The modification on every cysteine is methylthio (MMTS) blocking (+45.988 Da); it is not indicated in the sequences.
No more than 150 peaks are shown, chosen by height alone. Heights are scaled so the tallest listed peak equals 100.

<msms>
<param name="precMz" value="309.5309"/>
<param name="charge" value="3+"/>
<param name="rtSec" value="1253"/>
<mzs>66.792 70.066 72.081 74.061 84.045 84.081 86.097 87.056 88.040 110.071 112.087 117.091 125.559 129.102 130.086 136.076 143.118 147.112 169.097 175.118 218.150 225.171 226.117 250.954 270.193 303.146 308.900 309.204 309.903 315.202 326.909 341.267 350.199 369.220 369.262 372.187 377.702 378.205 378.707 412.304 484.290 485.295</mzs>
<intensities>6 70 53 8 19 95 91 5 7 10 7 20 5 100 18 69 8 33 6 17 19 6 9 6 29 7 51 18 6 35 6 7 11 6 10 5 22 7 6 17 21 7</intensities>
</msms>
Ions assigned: 147.11 -> y1 +K, 74.06 -> y1++, 218.15 -> y2 +A, 315.20 -> y3 +P, 270.19 -> b2 +RL, 369.26 -> b3 +V, 484.29 -> b4 +D, 129.10 -> y1-H2O, 130.09 -> y1-NH3, 341.27 -> a3, 169.10 -> internal PA, 70.07 -> P immonium, 72.08 -> V immonium, 84.08 -> K-NH3 immonium, 86.10 -> L/I immonium, 88.04 -> D immonium, 112.09 -> R-NH3 immonium, 485.30 -> b4 M+1
Proposed peptides:
* RLVDKPAK [high]
Monoisotopic mass: 925.5709 Da; Precursor error: -0.0 ppm; Bond coverage: 6 of 7; Protein: Reduced viability upon starvation protein 161 (RVS161, P25343); Position in protein: 153-160; Neutral mass: 925.571 Da

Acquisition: Source organism: Saccharomyces cerevisiae. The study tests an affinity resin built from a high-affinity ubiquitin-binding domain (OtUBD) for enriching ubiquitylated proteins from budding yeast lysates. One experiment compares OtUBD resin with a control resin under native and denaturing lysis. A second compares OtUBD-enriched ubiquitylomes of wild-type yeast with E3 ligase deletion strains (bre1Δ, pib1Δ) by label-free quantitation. Sample conditions: material: whole cell lysate, affinity pulldown eluate; medium: YPD; time: mid-exponential phase. The enzyme used for digestion was trypsin. The instrument was Q Exactive.